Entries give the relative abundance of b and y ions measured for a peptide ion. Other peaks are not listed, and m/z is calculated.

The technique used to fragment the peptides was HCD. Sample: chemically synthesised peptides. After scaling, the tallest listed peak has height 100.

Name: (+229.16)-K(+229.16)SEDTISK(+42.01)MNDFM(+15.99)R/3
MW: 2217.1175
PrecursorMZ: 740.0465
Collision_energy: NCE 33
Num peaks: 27
175.119 12 y1
294.218 3 b1++
322.154 1 y2
337.734 2 b2++
402.255 13 b3++
459.768 100 b4++
469.223 14 y3
510.292 38 b5++
543.739 1 y8++
566.834 27 b6++
584.250 1 y4
587.428 2 b1
610.350 13 b7++
695.403 24 b8++
698.293 4 y5
760.923 11 b9++
803.503 1 b3
817.945 6 b10++
829.333 5 y6
875.458 33 b11++
918.530 5 b4
948.992 4 b12++
1019.577 3 b5
1086.471 5 y8
1132.661 3 b6
1219.693 2 b7
1300.602 3 y10

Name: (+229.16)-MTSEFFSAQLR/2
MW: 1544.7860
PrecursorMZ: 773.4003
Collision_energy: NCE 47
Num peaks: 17
175.119 100 y1
288.203 16 y2
361.211 49 b1
416.262 6 y3
462.258 26 b2
487.299 9 y4
549.290 26 b3
574.331 7 y5
678.333 82 b4
721.399 4 y6
825.401 29 b5
868.468 5 y7
972.470 5 b6
997.510 1 y8
1059.502 3 b7
1084.542 3 y9
1185.590 1 y10

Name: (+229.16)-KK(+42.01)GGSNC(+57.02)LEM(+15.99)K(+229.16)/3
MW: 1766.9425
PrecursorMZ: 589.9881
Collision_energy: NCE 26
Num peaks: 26
262.159 4 y2++
293.200 4 b3++
321.710 5 b4++
326.681 7 y3++
365.226 5 b5++
376.276 60 y1
383.223 11 y4++
422.248 16 b6++
463.238 21 y5++
502.263 63 b7++
520.259 6 y6++
523.311 68 y2
528.371 19 b2
558.805 42 b8++
563.775 4 y7++
620.797 5 y9++
623.327 29 b9++
642.414 9 b4
652.354 100 y3
696.844 9 b10++
729.446 15 b5
765.438 33 y4
843.489 16 b6
925.468 13 y5
1003.519 7 b7
1116.603 6 b8

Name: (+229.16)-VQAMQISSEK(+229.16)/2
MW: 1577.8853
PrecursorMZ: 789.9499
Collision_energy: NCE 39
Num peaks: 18
329.239 100 b1
376.276 66 y1
457.297 89 b2
505.318 19 y2
528.334 60 b3
592.350 28 y3
659.375 40 b4
679.382 56 y4
787.433 61 b5
792.466 26 y5
900.517 19 b6
920.525 15 y6
987.549 9 b7
1051.566 16 y7
1074.582 3 b8
1122.603 16 y8
1203.624 6 b9
1250.661 15 y9

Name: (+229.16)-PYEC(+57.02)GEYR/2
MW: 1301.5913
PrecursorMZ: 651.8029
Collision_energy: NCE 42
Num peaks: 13
175.119 61 y1
327.223 2 b1
338.182 100 y2
467.225 2 y3
490.286 21 b2
524.246 7 y4
619.329 26 b3
684.277 21 y5
779.360 10 b4
813.320 7 y6
836.381 18 b5
965.424 21 b6
976.383 7 y7

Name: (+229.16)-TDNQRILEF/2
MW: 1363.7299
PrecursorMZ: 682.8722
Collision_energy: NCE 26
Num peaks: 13
331.218 6 b1
422.727 18 b5++
446.245 45 b2
479.269 8 b6++
521.297 3 y4
535.811 19 b7++
560.288 6 b3
600.333 100 b8++
688.346 9 b4
805.457 4 y6
919.500 51 y7
1034.526 8 y8
1070.616 4 b7

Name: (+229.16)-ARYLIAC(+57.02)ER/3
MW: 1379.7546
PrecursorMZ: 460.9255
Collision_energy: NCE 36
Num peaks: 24
175.119 63 y1
229.158 46 b2++
268.118 2 y4++
301.207 8 b1
304.162 8 y2
310.690 10 b3++
324.660 1 y5++
367.232 17 b4++
423.774 22 b5++
457.308 2 b2
459.292 36 b6++
464.192 24 y3
535.229 100 y4
539.307 22 b7++
540.785 2 y8++
603.829 20 b8++
620.372 1 b3
648.313 58 y5
733.456 5 b4
761.397 20 y6
846.540 4 b5
917.577 5 b6
924.461 19 y7
1077.608 1 b7

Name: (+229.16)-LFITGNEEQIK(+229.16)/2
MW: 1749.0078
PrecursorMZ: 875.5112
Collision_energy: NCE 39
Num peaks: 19
343.254 49 b1
376.276 42 y1
489.360 15 y2
490.323 53 b2
603.407 26 b3
617.418 15 y3
704.454 13 b4
746.461 11 y4
761.476 5 b5
875.504 100 y5
989.547 4 y6
1004.561 7 b7
1046.568 12 y7
1133.604 7 b8
1147.616 16 y8
1260.700 7 y9
1261.663 11 b9
1374.747 3 b10
1407.768 6 y10

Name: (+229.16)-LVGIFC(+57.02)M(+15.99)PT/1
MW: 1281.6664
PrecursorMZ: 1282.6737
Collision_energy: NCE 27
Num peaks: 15
217.118 2 y2
343.254 12 b1
364.154 3 y3
442.323 32 b2
499.344 18 b3
524.184 4 y4
612.428 69 b4
671.253 4 y5
759.497 60 b5
784.337 1 y6
841.358 6 y7
919.527 79 b6
940.427 10 y8
1066.563 100 b7
1163.615 3 b8

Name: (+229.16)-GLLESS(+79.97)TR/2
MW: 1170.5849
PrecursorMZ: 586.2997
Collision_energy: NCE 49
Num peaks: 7
175.119 62 y1
276.167 18 y2
287.192 58 b1
400.276 100 b2
513.360 46 b3
642.402 20 b4
729.434 1 b5